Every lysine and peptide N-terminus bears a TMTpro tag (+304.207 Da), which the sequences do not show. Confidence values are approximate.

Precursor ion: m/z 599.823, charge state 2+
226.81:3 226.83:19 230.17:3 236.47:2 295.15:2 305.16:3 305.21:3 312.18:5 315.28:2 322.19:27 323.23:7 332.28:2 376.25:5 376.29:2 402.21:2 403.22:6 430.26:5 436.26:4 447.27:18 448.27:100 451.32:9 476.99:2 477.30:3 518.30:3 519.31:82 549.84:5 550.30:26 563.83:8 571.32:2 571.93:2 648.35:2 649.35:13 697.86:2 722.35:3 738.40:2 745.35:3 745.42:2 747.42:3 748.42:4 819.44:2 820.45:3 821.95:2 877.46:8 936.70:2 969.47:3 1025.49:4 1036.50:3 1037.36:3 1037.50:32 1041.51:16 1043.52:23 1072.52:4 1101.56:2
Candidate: ATGDVEFR, 98%
Modified residues: only the fixed ones
Elemental formula: C46[13C]7H84N12[15N]2O17
Monoisotopic mass: 1197.6314 Da
Backbone bonds with an ion: 5 of 7
Peak identities:
226.81 3 ?
226.83 19 ?
230.17 3 ?
236.47 2 ?
295.15 2 ?
305.16 3 y2-NH3
305.21 3 cleaved tag
312.18 5 ?
315.28 2 ?
322.19 27 y2
323.23 7 ?
332.28 2 ?
376.25 5 b1
376.29 2 ?
402.21 2 ?
403.22 6 ?
430.26 5 ?
436.26 4 ?
447.27 18 ?
448.27 100 ?
451.32 9 ?
476.99 2 ?
477.30 3 b2
518.30 3 ?
519.31 82 ?
549.84 5 ?
550.30 26 y4
563.83 8 ?
571.32 2 ?
571.93 2 ?
648.35 2 ?
649.35 13 b4
697.86 2 ?
722.35 3 y6
738.40 2 ?
745.35 3 ?
745.42 2 ?
747.42 3 ?
748.42 4 b5
819.44 2 ?
820.45 3 ?
821.95 2 ?
877.46 8 b6
936.70 2 ?
969.47 3 ?
1025.49 4 ?
1036.50 3 ?
1037.36 3 ?
1037.50 32 ?
1041.51 16 ?
1043.52 23 ?
1072.52 4 ?
1101.56 2 ?

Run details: Proteins were subjected to digestion with trypsin. What were the spectra measured on? Orbitrap Fusion Lumos.